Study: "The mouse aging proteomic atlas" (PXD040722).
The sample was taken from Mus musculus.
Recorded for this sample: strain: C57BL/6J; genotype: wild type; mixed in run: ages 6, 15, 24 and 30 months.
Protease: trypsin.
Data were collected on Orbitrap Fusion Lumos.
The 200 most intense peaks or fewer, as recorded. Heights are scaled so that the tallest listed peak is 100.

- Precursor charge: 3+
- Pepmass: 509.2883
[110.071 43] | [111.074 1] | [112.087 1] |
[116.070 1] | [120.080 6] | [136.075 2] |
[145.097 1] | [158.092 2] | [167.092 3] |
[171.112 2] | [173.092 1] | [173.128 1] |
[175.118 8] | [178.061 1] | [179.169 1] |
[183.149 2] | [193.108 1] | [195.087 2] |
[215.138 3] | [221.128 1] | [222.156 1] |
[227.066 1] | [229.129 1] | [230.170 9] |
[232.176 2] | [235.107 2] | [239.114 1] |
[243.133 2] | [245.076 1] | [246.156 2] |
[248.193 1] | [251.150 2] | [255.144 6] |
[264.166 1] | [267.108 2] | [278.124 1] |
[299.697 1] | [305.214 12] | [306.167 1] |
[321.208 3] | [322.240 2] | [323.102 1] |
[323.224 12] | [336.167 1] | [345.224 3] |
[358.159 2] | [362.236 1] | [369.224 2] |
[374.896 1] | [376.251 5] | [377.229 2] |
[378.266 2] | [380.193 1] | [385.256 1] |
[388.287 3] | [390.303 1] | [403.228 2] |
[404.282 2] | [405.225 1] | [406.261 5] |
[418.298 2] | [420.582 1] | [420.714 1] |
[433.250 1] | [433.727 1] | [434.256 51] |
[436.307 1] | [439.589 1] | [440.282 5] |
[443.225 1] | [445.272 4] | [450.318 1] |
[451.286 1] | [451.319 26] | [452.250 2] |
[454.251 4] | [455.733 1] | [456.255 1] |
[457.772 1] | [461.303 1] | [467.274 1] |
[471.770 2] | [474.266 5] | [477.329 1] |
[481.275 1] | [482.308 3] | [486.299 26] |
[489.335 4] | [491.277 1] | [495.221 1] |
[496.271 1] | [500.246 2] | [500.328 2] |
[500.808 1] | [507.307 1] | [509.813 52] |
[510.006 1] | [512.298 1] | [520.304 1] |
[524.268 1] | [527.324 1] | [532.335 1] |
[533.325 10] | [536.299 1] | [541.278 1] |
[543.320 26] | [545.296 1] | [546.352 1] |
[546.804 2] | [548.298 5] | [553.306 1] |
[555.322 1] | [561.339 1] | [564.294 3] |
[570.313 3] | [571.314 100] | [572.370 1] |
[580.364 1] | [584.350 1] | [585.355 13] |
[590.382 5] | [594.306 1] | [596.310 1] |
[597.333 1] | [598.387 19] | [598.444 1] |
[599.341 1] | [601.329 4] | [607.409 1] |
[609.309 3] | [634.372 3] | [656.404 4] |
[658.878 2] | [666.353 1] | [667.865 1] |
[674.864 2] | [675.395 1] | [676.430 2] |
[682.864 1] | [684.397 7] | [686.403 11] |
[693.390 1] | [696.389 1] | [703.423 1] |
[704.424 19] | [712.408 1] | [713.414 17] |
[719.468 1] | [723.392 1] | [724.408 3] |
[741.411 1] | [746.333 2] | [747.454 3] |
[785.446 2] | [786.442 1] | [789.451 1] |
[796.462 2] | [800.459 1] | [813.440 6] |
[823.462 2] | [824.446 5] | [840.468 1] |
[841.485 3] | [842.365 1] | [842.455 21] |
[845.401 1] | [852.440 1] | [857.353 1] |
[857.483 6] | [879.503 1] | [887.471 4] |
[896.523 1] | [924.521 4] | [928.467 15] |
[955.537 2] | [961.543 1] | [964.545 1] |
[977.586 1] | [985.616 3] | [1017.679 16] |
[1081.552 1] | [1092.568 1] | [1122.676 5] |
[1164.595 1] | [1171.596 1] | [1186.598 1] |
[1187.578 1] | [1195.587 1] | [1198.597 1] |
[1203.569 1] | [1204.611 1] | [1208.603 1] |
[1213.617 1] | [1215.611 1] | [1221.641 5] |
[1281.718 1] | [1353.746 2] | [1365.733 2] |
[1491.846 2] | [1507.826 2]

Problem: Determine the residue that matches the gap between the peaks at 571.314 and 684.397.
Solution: Between the peaks lies a gap of 113.083, matching leucine or isoleucine (L/I), for which the residue mass is 113.084.

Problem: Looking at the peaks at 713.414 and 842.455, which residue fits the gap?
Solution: Taking the difference yields 129.041, in agreement with glutamate (E), residue mass 129.043.

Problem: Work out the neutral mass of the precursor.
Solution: 1524.843 Da, where the mass equals 3 times (m/z − 1.00728).

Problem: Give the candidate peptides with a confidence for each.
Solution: {"[TMTpro]-EHIEDFK[TMTpro]": "secure, 99%"}

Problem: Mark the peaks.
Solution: imm. H at 110.071; imm. H 13C at 111.074; imm. F at 120.080; IE-CO internal at 215.138; ED-H2O internal at 227.066; IE internal at 243.133; ED internal at 245.076; HI internal at 251.150; y2++ at 299.697; intact tag at 305.214; IED internal at 358.159; HIE internal at 380.193; a1 at 406.261; b1 at 434.256; y1 at 451.319; b5-H2O++ at 455.733; HIED internal at 495.221; a2 at 543.320; y6++ at 546.804; b2-H2O at 553.306; b2 at 571.314; y2 at 598.387; a3 at 656.404; b3 at 684.397; y3-NH3 at 696.389; y3 at 713.414; a4 at 785.446; a4 13C at 786.442; b4 at 813.440; y4-H2O at 824.446; y4 at 842.455; b5 at 928.467; y5 at 955.537

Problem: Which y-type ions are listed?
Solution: y1, y2, y3, y4, y5 and y6.